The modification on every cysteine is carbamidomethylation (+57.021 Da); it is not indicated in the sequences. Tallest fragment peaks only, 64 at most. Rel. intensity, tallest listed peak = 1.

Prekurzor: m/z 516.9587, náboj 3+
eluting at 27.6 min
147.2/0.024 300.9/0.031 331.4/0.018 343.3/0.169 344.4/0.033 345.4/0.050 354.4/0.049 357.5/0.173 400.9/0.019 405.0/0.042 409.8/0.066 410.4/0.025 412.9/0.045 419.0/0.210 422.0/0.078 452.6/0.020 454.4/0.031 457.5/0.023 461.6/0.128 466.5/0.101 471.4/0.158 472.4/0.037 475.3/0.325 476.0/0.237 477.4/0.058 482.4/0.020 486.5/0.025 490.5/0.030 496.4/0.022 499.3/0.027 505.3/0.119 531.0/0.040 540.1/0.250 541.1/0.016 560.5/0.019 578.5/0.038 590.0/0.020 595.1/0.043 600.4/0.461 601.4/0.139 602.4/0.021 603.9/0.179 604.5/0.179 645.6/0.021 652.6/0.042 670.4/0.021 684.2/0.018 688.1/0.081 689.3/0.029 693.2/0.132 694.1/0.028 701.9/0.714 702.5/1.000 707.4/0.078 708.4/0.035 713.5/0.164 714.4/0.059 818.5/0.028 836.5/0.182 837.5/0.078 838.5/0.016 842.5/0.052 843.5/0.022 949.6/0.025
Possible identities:
#1 LHLLTEELEQPVK (prob. 0.99)
Elemental formula: C70H117N17O22
Matched intensity: 62%
Taxon: Eubacterium limosum
Precursor neutral mass: 1547.854 Da
Stretches of unproven order: L1-T5
Annotation: {"147.2": "y1 +K", "343.3": "y3 +PV", "471.4": "y4 +Q", "600.4": "y5 +E", "300.9": "y5^2", "713.5": "y6 +L", "357.5": "y6^2", "842.5": "y7 +E", "422.0": "y7^2", "486.5": "y8^2 +E", "578.5": "b5", "707.4": "b6 +E", "354.4": "b6^2", "836.5": "b7 +E", "419.0": "b7^2", "949.6": "b8 +L", "475.3": "b8^2", "540.1": "b9^2 +E", "603.9": "b10^2 +Q", "652.6": "b11^2 +P", "701.9": "b12^2 +V", "454.4": "y4-17", "818.5": "b7-18", "466.5": "b8-18^2", "693.2": "b12-18^2", "472.4": "y4 M+1", "601.4": "y5 M+1", "708.4": "b6 M+1", "714.4": "y6 M+1", "837.5": "b7 M+1", "843.5": "y7 M+1"}

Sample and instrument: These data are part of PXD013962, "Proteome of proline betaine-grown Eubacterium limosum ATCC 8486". Species sampled: Eubacterium limosum. Protease used: trypsin. The spectra were recorded on Orbitrap Fusion. Fragments were measured at unit resolution, so match them within 0.5 m/z.